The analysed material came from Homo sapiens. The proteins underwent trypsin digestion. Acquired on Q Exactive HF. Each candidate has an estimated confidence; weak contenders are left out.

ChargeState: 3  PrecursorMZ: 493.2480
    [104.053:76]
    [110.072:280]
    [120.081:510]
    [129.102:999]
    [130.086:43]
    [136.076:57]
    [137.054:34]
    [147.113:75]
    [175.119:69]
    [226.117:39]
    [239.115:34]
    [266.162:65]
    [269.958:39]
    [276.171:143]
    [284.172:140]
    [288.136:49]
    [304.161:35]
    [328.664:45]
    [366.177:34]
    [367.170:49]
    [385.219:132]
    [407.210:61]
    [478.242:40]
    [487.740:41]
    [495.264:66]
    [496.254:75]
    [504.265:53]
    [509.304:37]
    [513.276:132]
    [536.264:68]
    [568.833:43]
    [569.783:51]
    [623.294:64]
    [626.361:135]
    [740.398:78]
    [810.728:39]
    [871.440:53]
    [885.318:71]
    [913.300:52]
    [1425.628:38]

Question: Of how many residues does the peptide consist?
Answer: It has 12 residues.

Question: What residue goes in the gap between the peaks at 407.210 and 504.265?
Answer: The separation is 97.055, consistent with proline (P) at residue mass 97.053.

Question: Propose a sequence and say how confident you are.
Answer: FKMPSM[Oxidation]NIQTHK (near certain)

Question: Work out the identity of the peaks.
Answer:
104.053  imm(M)
110.072  imm(H)
120.081  imm(F)
129.102  y1-H2O
130.086  y1-NH3
147.113  y1
239.115  int(TH)
266.162  y2-H2O
276.171  b2
284.172  y2
367.170  int(QTH)
385.219  y3
407.210  b3
487.740  y8²⁺
495.264  y4-H2O
496.254  y4-NH3
504.265  b4
513.276  y4
536.264  y9²⁺
626.361  y5
740.398  y6

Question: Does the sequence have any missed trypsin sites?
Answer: missed=1; after K2.

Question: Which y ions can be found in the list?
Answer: y1, y2, y3, y4, y5, y6, y8 and y9.

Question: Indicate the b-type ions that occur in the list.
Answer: b2, b3 and b4.

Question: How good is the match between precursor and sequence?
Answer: The error is +0.3 ppm relative to the theoretical m/z of 493.2479.